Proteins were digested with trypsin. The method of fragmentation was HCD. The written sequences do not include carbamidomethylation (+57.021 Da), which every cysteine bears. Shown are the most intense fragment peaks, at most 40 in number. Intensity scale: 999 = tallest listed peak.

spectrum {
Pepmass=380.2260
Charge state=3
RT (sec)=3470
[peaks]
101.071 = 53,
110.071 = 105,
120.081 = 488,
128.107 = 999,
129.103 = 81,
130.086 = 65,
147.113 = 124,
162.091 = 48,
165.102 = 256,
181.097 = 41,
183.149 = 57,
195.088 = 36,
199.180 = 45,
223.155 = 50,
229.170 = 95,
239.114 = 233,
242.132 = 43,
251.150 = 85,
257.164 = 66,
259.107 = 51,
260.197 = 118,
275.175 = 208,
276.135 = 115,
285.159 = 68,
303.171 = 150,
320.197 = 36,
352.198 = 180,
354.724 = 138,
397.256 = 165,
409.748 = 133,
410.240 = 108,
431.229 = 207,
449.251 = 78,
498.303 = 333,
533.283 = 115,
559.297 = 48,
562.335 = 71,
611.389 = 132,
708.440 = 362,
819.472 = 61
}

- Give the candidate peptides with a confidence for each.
  1. (ac)-LFQPLTHLK (99%)

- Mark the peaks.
  101.071  immonium Q
110.071  immonium H
120.081  immonium F
128.107  a1
129.103  y1-H2O
130.086  y1-NH3
147.113  y1
223.155  int(HL-CO)
239.114  int(TH)
251.150  int(HL)
260.197  y2
275.175  a2
276.135  int(FQ)
285.159  b2-H2O
303.171  b2
352.198  int(LTH)
354.724  y6++
397.256  y3
409.748  y7-H2O++
410.240  y7-NH3++
431.229  b3
449.251  int(PLTH)
498.303  y4
562.335  int(PLTHL)
611.389  y5
708.440  y6
819.472  y7-NH3

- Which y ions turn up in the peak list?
  y1, y2, y3, y4, y5 and y6.